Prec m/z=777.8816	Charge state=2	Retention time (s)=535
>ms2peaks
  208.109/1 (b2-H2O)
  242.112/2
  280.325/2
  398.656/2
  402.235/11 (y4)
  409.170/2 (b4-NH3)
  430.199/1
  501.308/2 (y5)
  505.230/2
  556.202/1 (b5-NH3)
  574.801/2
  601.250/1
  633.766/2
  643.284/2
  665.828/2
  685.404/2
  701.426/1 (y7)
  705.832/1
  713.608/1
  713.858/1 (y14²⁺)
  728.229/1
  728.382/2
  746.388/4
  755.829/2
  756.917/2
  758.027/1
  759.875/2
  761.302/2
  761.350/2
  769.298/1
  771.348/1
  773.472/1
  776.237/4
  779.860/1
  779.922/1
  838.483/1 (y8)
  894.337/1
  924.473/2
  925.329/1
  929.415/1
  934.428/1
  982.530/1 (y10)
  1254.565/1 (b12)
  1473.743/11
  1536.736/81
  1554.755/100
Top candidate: QPAEM[Oxidation]SGHSLVTPGK
P(correct): 90%
Alternatives: none
Modified residues: oxidation on M5
Formula: C65H107N19O23S
Calculated monoisotopic mass: 1553.7508 Da
Share of listed intensity explained: 8%
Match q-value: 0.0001
From protein: 2,3-bisphosphoglycerate-independent phosphoglycerate mutase (gpmI, B2UMU5)

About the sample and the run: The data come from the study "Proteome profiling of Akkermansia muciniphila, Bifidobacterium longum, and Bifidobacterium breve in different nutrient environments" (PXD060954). Material from Akkermansia muciniphila ATCC BAA-835 was analysed. Experimental condition: strain: ATCC BAA-835; treatment: monoculture; medium: BHI base medium; material: cell pellet; time: 24 h. Digest: trypsin. Spectra were acquired on timsTOF Pro.